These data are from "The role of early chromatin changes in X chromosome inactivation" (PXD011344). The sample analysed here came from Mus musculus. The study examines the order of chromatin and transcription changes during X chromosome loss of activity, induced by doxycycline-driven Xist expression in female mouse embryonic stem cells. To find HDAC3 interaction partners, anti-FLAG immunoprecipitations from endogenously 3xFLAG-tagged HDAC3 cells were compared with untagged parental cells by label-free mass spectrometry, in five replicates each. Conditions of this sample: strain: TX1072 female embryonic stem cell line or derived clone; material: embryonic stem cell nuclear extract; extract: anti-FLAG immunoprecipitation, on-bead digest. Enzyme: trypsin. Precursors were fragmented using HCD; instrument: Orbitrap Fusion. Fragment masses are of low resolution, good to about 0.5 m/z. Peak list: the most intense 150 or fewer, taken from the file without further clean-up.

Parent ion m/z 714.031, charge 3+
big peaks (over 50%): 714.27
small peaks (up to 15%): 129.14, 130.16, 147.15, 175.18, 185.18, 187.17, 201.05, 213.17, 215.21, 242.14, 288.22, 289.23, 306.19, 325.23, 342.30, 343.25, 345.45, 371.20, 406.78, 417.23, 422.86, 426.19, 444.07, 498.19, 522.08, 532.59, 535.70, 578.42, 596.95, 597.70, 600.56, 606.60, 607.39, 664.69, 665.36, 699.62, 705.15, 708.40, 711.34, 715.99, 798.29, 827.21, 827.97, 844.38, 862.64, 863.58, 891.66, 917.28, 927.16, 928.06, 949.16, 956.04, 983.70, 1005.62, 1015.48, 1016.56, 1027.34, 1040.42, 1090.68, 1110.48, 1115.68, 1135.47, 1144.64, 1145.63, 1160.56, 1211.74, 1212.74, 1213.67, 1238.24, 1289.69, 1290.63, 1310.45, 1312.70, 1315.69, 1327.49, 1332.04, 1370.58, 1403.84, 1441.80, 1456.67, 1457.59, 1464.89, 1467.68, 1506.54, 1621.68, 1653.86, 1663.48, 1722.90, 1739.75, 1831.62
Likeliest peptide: MPGEGDPENGEKLQITIRR
Confidence in the match: probable, 85%
Runners-up: LVEAIRTNYNDRYDEIR (unlikely, 5%)
The evidence is split between these peptides.
Modifications: none | Elemental formula: C89H150N28O31S | Monoisotopic mass: 2139.0743 Da | Cleavages seen: 5 of 18 | Neutral mass: 2139.071 Da | Order not fixed by the main ion series: M1-P2, G3-E8, G10-I15, T16-R18
Ion assignments for the leading candidate:
175.18,y1
201.05,a2
426.19,y3-H2O
664.69,y11++
708.40,parent-H2O+++
798.29,b15++
927.16,b9
928.06,b9 M+1
956.04,y17++
983.70,b18++